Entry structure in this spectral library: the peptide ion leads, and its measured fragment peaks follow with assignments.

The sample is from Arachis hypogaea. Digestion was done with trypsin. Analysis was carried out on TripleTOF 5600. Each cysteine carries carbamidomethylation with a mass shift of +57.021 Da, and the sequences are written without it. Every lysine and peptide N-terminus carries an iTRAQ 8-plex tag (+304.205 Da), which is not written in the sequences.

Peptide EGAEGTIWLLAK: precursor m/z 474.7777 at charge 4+
102.057 90
130.063 153
132.082 125
141.101 126
143.101 108
145.107 117
147.112 125
159.091 999 imm(W)
169.134 154
187.090 117
201.184 396
203.182 107
215.121 99
219.195 306
272.172 164
300.179 90
305.210 435 cleaved tag
317.204 103
355.203 59
364.216 161
383.195 55
388.229 206
390.302 62
406.267 62 a1
420.238 179
434.248 450 b1
435.289 108
435.314 72
451.300 108
451.317 425 y1
452.342 65
463.286 189 a2
487.312 63
491.257 125
491.280 370 b2
503.266 135
521.349 64
522.338 440
522.363 467 y2
534.305 136
534.346 59
544.306 80 b3-H2O
552.358 85
562.310 486 b3
569.277 74
616.338 107
635.436 350 y3
663.356 83 a4
691.344 125 b4
748.371 116 b5
748.510 153 y4
763.401 98
763.444 80
805.392 81
831.390 72
831.420 251 b6-H2O
849.433 190 b6
850.415 91
916.512 137
934.614 89 y5
944.488 195 b7-H2O
945.508 118
962.510 197 b7
1148.574 76 b8
ID confidence: 0.99

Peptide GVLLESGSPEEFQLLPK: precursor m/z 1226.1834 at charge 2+
145.105 73
147.108 99
201.100 49
201.182 115
203.188 41
204.090 41
219.193 91
255.087 82
305.206 57
361.224 43
362.224 123
404.265 57
418.280 45
433.310 139 a2
447.292 76
451.315 126 y1
461.291 198 b2
461.313 98
546.385 44 a3
547.365 58
548.351 621
548.375 923 y2
574.376 215 b3
574.409 49
631.250 41
631.279 66
661.432 146
661.455 144 y3
661.471 41
687.462 148 b4
774.529 82 y4
815.521 57
816.482 117
816.529 151 b5
857.431 49
902.583 67 y5
903.543 97 b6
942.565 51 b7-H2O
960.522 158
960.546 49
960.574 107 b7
961.560 51
1029.562 76 b8-H2O
1046.599 49
1047.583 240 b8
1047.626 124
1048.545 43
1048.607 49
1055.074 74
1055.590 43
1063.535 94
1217.174 62 prec-H2O^2
1217.558 65
1217.699 73 prec-NH3^2
1273.666 76 b10
1402.716 54 b11
1402.760 63
1402.800 49
1404.771 100
1404.817 66 y9
2285.399 75
2450.009 98
2451.254 566
2451.436 999
ID confidence: 0.99